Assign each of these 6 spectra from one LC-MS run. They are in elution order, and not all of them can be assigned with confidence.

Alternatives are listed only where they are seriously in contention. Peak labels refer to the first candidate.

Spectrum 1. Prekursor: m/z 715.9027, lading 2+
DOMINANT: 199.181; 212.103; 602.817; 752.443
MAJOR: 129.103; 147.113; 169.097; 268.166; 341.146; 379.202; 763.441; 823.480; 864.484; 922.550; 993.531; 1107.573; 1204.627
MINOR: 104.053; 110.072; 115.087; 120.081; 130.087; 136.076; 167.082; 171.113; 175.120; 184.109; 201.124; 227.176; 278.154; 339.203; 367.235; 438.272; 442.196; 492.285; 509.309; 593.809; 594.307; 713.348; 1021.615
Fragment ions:
immonium M: 104.053
y1-H2O: 129.103
y1-NH3: 130.087
y1: 147.113
int. PN-CO: 184.109
a2: 199.181
int. PN: 212.103
b2: 227.176
y2: 278.154
y3: 379.202
b4: 438.272
int. PNE(+14.02)S: 442.196
y4: 492.285
y11-H2O(2+): 593.809
y11-NH3(2+): 594.307
y11(2+): 602.817
y7: 763.441
y9: 993.531
y10: 1107.573
y11: 1204.627
Peptide: IIPNE(+14.02)SGTLITMK (confidence 25%)

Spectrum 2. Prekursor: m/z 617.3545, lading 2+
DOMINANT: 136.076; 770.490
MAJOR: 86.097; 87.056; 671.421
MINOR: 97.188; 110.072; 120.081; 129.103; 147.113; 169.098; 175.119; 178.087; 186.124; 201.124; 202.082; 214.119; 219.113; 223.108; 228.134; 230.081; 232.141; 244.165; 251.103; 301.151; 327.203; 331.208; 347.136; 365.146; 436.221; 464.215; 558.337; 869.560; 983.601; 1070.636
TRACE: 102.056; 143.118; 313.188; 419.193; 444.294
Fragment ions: none
Peptide: no peptide assigned

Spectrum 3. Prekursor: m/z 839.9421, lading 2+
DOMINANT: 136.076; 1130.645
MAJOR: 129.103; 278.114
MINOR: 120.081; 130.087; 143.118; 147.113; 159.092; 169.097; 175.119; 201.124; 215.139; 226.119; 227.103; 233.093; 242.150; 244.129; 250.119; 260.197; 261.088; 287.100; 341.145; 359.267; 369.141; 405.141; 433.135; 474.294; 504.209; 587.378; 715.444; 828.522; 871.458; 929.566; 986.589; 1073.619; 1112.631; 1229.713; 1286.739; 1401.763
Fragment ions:
y1-H2O: 129.103
y1-NH3: 130.087
immonium Y: 136.076
y1: 147.113
int. TL: 215.139
int. VGS-H2O: 226.119
int. LQ: 242.150
int. VGS: 244.129
a2: 250.119
y2: 260.197
b2-NH3: 261.088
b2: 278.114
int. NN(+0.98)G: 287.100
y3: 359.267
b4-NH3: 433.135
y4: 474.294
y5: 587.378
y6: 715.444
y7: 828.522
y8: 929.566
y9: 986.589
y10: 1073.619
y11-H2O: 1112.631
y11: 1130.645
y12: 1229.713
y13: 1286.739
y14: 1401.763
Peptide: YNN(+0.98)GVGSGTLQIDVLK (confidence 98%)
Modifications: deamidation on N3 | Monoisotopic mass: 1677.8574 Da | Bonds covered: 14 of 15 | Order not fixed by the main ion series: Y1-N2

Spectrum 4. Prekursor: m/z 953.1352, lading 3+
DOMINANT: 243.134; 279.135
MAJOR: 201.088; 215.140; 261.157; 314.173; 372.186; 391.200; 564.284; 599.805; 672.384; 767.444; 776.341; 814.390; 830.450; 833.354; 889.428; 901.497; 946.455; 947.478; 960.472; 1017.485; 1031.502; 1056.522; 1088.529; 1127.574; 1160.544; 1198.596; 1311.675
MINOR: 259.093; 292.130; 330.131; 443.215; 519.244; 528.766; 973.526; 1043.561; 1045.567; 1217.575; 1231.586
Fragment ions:
int. EA: 201.088
a2: 215.140
b2: 243.134
int. EE: 259.093
y2: 261.157
b3: 314.173
int. EAE: 330.131
y3-H2O: 372.186
b4: 443.215
y4: 519.244
b9(2+): 528.766
b10(2+): 564.284
b11(2+): 599.805
y6: 776.341
y7: 889.428
y8: 960.472
y9: 1031.502
b9: 1056.522
b10: 1127.574
y10: 1160.544
b11: 1198.596
y11: 1231.586
b12: 1311.675
Peptide: LEAEKDELQAALEE(+57.02)AEAALEQEENK (confidence 40%); else LEAEKDELQAALE(+57.02)EAEAALEQEENK (confidence 35%)
The peaks do not settle the modification site.

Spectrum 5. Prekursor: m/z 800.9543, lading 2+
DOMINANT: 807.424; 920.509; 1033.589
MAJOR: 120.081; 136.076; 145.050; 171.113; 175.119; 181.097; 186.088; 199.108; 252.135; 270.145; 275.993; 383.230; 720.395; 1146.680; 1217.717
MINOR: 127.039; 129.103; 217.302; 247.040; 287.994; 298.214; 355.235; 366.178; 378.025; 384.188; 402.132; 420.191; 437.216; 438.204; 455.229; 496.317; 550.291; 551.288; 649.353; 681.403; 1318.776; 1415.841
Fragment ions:
int. AV: 171.113
y1: 175.119
int. PT-H2O: 181.097
b2: 186.088
int. PT: 199.108
int. PTA-H2O: 252.135
int. PTA: 270.145
int. ALL: 298.214
b4-H2O: 366.178
int. PTAL: 383.230
b4: 384.188
b5-H2O: 437.216
b5-NH3: 438.204
b5: 455.229
int. PTALL: 496.317
y4: 550.291
b6-NH3: 551.288
y5: 649.353
b7: 681.403
y6: 720.395
y7: 807.424
y8: 920.509
y9: 1033.589
y10: 1146.680
y11: 1217.717
y12: 1318.776
Peptide: ANPTALLLSAVMMLR (confidence 99%)
Modifications: none | Monoisotopic mass: 1599.8841 Da | Bonds covered: 11 of 14 | Order not fixed by the main ion series: A1-N2, M12-L14

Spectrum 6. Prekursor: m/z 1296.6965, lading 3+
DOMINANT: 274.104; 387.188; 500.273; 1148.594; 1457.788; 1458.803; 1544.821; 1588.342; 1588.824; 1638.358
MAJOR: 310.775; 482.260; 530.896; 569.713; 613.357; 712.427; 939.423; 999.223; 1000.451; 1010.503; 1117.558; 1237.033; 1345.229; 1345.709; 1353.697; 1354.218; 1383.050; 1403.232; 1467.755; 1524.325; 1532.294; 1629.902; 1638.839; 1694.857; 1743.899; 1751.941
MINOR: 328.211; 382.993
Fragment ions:
b3: 274.104
b4: 387.188
b5-H2O: 482.260
b5: 500.273
b6: 613.357
b7: 712.427
y10: 1148.594
y25(2+): 1353.697
y26(2+): 1403.232
y13: 1457.788
y13 13C: 1458.803
y27(2+): 1467.755
y28(2+): 1532.294
y14: 1544.821
y29(2+): 1588.824
y30(2+): 1638.358
Peptide: SADILIVLEQ(+0.98)VTGNAETVKDFVSPIVSQLTQELSSR (confidence 65%); else SADILIVLEQVTGN(+0.98)AETVKDFVSPIVSQLTQELSSR (confidence 20%)
The peaks do not settle the modification site.

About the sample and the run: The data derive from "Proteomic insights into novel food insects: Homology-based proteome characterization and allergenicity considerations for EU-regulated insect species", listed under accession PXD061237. Sample details: material: dried whole insect powder. The digestion used trypsin. The peptides were measured on Q Exactive HF.